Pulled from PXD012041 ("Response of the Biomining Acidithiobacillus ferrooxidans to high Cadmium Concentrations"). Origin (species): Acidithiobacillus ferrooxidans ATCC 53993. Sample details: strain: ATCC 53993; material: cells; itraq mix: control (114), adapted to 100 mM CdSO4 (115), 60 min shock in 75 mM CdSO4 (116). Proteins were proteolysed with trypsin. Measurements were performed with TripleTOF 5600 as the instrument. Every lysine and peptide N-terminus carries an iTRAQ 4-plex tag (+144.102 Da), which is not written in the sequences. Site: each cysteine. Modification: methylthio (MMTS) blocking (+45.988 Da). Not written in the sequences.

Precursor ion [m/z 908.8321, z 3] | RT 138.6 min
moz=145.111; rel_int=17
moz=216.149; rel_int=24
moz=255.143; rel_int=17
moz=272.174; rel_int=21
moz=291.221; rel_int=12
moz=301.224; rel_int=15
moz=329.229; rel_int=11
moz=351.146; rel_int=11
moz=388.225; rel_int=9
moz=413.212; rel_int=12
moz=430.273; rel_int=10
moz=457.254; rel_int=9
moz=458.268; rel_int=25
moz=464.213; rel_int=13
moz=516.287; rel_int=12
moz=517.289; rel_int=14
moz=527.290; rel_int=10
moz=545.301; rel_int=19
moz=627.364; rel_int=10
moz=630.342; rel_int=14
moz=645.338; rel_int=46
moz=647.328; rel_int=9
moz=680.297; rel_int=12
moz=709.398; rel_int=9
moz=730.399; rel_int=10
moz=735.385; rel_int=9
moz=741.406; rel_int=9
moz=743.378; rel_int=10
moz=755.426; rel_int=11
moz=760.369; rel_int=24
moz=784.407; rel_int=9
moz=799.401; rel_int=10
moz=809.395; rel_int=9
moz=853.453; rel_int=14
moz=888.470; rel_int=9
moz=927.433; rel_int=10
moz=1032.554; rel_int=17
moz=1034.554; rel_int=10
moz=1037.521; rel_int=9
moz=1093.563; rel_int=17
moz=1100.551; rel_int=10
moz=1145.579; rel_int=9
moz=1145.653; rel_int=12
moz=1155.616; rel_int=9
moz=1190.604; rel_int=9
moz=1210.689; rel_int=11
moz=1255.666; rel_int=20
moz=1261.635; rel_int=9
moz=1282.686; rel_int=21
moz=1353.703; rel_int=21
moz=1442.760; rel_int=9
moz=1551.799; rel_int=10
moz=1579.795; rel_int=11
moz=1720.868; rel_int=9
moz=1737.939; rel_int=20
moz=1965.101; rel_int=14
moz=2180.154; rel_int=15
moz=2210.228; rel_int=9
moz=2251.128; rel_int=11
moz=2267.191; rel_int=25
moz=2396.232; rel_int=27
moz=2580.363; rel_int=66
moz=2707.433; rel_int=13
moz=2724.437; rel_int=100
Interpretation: AIESITLDREVAHIKDELMPR (0.99)
Chemical formula: C113[13C]6H202N32[15N]2O36S
Error: -5.1 ppm
Backbone bonds with an ion: 12 of 20
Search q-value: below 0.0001
Protein match: Argininosuccinate synthase (argG, A0A2W1KJF1)
Species: Acidithiobacillus ferrooxidans
Stretches of unproven order: I5-D8, R9-A12, L18-M19, P20-R21
Ion assignments: 272.174 = y(2); 516.287 = y(4); 645.338 = y(5); 760.369 = y(6); 1032.554 = y(7); 1145.653 = y(8); 1282.686 = y(9); 1737.939 = y(13); 2180.154 = y(17); 2267.191 = y(18); 2396.232 = y(19); 216.149 = b(1); 329.229 = b(2); 458.268 = b(3); 545.301 = b(4); 1442.760 = b(12); 1965.101 = b(15); 255.143 = y(2)-NH3; 527.290 = b(4)-H2O; 741.406 = b(6)-H2O; 1255.666 = b(10)-NH3; 430.273 = a(3)